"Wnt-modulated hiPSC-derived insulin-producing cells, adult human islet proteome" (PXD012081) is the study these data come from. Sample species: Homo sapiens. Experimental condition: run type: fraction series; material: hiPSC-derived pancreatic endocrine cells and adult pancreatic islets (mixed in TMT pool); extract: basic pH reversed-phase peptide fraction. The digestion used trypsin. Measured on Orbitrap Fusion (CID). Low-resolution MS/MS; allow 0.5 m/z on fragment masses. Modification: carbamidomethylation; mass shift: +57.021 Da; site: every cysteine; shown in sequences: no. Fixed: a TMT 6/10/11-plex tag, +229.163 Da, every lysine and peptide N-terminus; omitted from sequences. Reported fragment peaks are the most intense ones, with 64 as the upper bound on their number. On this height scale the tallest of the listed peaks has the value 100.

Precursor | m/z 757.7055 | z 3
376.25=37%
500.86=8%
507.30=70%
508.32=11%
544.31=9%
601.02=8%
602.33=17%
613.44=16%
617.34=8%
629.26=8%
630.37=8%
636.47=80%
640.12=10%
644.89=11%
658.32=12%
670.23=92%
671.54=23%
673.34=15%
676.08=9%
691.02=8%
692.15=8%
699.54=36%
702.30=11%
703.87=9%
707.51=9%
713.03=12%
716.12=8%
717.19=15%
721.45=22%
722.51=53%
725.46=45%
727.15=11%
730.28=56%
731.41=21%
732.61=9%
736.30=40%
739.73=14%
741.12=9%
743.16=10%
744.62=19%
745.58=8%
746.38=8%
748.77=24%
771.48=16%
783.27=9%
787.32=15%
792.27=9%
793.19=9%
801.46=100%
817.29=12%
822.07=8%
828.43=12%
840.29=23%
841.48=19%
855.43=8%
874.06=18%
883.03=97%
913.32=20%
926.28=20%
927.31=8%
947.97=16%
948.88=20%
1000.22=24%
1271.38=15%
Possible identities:
  NAEGEPVCNACGLYMK: very high
Modified residues: only the fixed ones
Error: +2.1 ppm
Matched intensity: 57%
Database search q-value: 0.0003
Peak identities:
376.25=37% [y1]
500.86=8% [y6(2+)]
507.30=70% [y2]
508.32=11% [y2 isotope]
544.31=9% [none]
601.02=8% [none]
602.33=17% [none]
613.44=16% [none]
617.34=8% [none]
629.26=8% [none]
630.37=8% [none]
636.47=80% [b10(2+)]
640.12=10% [none]
644.89=11% [none]
658.32=12% [none]
670.23=92% [y3]
671.54=23% [none]
673.34=15% [y9(2+)]
676.08=9% [none]
691.02=8% [none]
692.15=8% [none]
699.54=36% [none]
702.30=11% [none]
703.87=9% [none]
707.51=9% [none]
713.03=12% [none]
716.12=8% [b11(2+)]
717.19=15% [none]
721.45=22% [none]
722.51=53% [y10(2+)]
725.46=45% [none]
727.15=11% [none]
730.28=56% [b5]
731.41=21% [b5 isotope]
732.61=9% [none]
736.30=40% [none]
739.73=14% [none]
741.12=9% [none]
743.16=10% [none]
744.62=19% [b12(2+)]
745.58=8% [none]
746.38=8% [none]
748.77=24% [none]
771.48=16% [y11(2+)]
783.27=9% [y4]
787.32=15% [none]
792.27=9% [b13-18(2+)]
793.19=9% [none]
801.46=100% [b13(2+)]
817.29=12% [none]
822.07=8% [none]
828.43=12% [none]
840.29=23% [y5]
841.48=19% [none]
855.43=8% [none]
874.06=18% [none]
883.03=97% [b14(2+)]
913.32=20% [none]
926.28=20% [b7]
927.31=8% [b7 isotope]
947.97=16% [none]
948.88=20% [none]
1000.22=24% [y6]
1271.38=15% [b10]